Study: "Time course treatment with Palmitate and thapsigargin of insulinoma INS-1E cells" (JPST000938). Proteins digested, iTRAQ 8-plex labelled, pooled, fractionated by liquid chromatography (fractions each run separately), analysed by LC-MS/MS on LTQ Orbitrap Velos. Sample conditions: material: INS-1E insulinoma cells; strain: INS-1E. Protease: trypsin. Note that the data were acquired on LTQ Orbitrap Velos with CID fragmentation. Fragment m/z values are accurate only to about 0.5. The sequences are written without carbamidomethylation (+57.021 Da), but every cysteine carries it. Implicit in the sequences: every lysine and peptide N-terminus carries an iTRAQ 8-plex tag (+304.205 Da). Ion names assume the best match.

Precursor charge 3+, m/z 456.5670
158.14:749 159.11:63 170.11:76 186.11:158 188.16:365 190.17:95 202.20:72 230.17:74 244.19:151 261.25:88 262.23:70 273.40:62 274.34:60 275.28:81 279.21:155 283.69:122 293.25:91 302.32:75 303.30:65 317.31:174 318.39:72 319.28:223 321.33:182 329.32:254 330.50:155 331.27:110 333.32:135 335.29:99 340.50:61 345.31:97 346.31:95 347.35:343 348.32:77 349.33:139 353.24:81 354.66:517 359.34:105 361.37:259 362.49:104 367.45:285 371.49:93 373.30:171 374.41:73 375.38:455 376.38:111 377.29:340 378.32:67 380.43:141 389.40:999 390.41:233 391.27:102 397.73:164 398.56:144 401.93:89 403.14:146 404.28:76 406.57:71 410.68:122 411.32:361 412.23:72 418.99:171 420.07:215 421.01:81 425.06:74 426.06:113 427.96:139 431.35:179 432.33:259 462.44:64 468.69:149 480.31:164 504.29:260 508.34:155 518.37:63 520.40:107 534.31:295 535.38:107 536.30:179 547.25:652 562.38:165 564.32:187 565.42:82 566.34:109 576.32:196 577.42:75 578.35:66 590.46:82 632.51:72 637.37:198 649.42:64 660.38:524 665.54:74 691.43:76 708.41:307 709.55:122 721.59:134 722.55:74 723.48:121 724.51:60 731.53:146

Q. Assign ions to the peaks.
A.
158.14: y1-NH3
547.25: y5
660.38: y6
411.32: b5++
708.41: b4
504.29: b7++
432.33: y4
637.37: b3
709.55: b4 M+1
566.34: b2
401.93: y8++
691.43: b4-NH3

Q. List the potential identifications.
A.
1. NM[+15.9949]AALDAADR 99%

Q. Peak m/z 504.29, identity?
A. Peak at m/z 504.29, assigned b7++: the first 7 residues (NMAALDA), charge 2+.